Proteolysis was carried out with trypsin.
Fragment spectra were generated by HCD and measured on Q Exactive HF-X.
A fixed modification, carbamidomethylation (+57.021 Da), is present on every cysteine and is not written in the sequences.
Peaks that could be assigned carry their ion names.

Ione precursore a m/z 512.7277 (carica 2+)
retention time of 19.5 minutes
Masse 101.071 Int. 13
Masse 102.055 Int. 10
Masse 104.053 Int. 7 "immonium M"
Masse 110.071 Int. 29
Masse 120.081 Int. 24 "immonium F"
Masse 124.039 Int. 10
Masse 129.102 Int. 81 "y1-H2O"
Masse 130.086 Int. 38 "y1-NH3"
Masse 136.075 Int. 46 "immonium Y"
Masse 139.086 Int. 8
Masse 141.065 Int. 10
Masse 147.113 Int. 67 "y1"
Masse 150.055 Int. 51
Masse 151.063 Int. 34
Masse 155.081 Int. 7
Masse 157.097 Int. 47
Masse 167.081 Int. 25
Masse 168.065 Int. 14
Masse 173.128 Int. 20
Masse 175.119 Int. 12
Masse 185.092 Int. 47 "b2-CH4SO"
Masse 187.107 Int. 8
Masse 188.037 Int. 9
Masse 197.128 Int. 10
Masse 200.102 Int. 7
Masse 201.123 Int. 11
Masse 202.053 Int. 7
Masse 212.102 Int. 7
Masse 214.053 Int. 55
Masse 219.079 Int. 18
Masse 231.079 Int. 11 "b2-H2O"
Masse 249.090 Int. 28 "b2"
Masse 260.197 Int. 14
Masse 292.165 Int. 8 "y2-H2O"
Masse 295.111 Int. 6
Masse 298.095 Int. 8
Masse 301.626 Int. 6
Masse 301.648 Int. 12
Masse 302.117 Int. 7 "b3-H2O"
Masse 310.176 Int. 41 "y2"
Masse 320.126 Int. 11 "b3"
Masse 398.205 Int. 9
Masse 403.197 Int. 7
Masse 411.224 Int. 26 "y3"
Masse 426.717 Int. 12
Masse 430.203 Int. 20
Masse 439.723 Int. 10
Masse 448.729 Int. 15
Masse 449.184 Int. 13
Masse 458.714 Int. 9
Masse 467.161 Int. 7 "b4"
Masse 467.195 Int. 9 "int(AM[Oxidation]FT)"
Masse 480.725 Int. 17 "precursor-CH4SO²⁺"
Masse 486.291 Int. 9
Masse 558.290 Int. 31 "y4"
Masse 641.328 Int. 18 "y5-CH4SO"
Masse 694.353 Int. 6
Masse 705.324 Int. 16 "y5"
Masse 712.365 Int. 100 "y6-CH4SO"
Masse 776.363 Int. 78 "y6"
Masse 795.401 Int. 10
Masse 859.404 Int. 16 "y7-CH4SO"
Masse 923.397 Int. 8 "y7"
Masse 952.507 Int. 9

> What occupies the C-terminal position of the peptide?
It is lysine (K).

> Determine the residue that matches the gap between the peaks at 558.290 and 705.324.
The residue matching the gap of 147.034 is methionine (M) with oxidation, residue mass 147.035.

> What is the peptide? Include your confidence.
TM[Oxidation]AM[Oxidation]FTYK
Probability: 0.99

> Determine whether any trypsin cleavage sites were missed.
Zero.

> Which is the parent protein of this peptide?
T-kininogen 1 isoform X3 (kng1.S, A0A1L8G412), residues 367 to 374.

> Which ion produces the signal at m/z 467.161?
The m/z 467.161 peak is b4, meaning the first 4 residues (TMAM), charge 1+.